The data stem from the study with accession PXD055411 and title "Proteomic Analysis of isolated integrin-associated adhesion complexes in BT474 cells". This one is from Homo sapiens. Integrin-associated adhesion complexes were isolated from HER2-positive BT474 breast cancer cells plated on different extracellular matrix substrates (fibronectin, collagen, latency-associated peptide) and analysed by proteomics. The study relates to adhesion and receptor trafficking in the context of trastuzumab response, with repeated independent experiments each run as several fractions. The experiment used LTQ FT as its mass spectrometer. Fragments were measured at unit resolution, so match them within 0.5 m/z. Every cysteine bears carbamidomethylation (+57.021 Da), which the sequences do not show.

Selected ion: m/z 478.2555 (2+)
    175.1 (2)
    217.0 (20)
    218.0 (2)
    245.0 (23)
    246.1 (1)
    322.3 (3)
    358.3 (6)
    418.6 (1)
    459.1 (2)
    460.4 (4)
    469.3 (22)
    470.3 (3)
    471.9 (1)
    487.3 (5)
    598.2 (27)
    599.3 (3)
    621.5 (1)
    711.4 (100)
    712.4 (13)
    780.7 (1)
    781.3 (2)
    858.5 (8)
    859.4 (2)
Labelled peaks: nothing assigned
Candidate: unassigned